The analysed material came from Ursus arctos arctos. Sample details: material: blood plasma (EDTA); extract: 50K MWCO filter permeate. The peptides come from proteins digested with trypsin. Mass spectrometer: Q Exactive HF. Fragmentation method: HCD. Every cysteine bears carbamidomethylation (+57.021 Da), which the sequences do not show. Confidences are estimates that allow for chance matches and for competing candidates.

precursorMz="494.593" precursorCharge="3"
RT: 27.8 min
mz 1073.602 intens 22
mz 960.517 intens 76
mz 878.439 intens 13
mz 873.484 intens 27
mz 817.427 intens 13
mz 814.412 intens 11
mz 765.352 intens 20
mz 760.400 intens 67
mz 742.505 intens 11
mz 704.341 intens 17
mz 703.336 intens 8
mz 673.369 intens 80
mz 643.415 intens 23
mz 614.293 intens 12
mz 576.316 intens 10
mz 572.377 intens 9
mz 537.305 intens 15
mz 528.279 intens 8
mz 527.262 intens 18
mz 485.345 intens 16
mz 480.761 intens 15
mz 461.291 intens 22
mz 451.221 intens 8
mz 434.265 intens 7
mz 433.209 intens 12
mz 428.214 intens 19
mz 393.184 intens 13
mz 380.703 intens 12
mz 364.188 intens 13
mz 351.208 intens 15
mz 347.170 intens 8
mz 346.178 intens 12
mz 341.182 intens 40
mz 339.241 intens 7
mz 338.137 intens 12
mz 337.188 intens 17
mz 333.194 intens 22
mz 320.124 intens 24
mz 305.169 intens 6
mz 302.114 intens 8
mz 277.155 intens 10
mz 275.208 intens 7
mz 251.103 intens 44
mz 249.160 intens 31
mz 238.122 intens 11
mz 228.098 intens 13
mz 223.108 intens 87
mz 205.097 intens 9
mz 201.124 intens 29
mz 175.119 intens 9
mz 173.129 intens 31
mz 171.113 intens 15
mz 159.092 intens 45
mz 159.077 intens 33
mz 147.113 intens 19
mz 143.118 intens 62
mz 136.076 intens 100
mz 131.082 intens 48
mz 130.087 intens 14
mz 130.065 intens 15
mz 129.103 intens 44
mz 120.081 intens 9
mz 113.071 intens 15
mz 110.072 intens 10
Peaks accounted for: {"y1+ +K": 147.113, "y2+ +W": 333.194, "y3+ +K": 461.291, "y4+ +D": 576.316, "y5+ +P": 673.369, "y5++": 337.188, "y6+ +S": 760.400, "y6++": 380.703, "y7+ +L": 873.484, "y8+ +S": 960.517, "y8++": 480.761, "y9+ +L": 1073.602, "y9++": 537.305, "b2+ +AS": 159.077, "y1-H2O+": 129.103, "y1-NH3+": 130.087, "b3-H2O+": 228.098, "a2+": 131.082, "internal LS-CO": 173.129, "internal LS": 201.124, "internal SY-CO": 223.108, "internal YL-CO": 249.160, "internal SY": 251.103, "internal YL": 277.155, "internal SSY-H2O": 320.124, "internal SSY": 338.137, "internal PDK": 341.182, "internal SYL-H2O": 346.178, "internal SYL": 364.188, "internal SPDK": 428.214, "internal SSYL": 451.221, "internal PDKW": 527.262, "immonium Y": 136.076, "immonium W": 159.092}
Assignment: ASSYLSLSPDKWK
Confidence in the match: 0.99
Modified residues: none | Chemical formula: C68H104N16O21 | Calculated mass: 1480.7562 Da | Share of listed intensity explained: 73% | Bonds covered: 10 of 12 | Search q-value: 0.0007